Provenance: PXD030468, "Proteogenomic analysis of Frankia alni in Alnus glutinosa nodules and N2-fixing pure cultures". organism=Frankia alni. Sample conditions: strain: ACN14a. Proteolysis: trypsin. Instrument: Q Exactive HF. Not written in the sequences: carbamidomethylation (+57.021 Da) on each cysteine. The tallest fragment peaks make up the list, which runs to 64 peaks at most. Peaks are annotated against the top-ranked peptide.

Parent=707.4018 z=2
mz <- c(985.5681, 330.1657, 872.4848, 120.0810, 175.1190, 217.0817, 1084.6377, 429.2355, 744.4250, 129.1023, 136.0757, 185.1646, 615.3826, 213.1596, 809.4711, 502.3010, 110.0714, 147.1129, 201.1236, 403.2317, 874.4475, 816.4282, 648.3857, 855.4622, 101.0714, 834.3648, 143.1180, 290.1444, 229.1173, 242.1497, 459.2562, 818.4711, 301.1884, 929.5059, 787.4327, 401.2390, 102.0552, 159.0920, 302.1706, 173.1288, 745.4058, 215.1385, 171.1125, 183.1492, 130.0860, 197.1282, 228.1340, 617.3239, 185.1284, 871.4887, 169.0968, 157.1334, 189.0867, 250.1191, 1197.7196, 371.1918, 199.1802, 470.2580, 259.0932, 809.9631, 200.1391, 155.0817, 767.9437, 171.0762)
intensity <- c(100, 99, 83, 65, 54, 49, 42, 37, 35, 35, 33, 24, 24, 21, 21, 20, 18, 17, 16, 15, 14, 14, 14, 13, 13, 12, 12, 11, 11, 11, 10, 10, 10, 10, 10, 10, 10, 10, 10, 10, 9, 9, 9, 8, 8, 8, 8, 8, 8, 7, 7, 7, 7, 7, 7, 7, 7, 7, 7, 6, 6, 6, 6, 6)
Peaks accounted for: 175.1190 [y1 +R], 290.1444 [y2 +D], 403.2317 [y3 +I], 502.3010 [y4 +V], 615.3826 [y5 +I], 744.4250 [y6 +E], 872.4848 [y7 +Q], 985.5681 [y8 +I], 1084.6377 [y9 +V], 1197.7196 [y10 +I], 217.0817 [b2 +TD], 330.1657 [b3 +I], 429.2355 [b4 +V], 855.4622 [y7-NH3], 189.0867 [a2], 302.1706 [a3], 401.2390 [a4], 185.1646 [internal-IV-CO], 201.1236 [internal-DI-CO], 213.1596 [internal-IV], 229.1173 [internal-DI], 242.1497 [internal-IQ], 371.1918 [internal-IQE], 470.2580 [internal-VIQE], 101.0714 [immonium Q], 102.0552 [immonium E]
Proposed sequence: TDIVIQEIVIDR
Conf.: high
Lower-ranked matches: none close
Formula: C62H108N16O21; Calculated mass: 1412.7875 Da; Precursor mass error: +1.1 ppm; Cleavages seen: 10 of 11; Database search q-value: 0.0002; From protein: Peptidyl-prolyl cis-trans isomerase (fkpA, Q0RB00); Precursor neutral mass: 1412.789 Da; Residues whose order the peaks leave open: T1-D2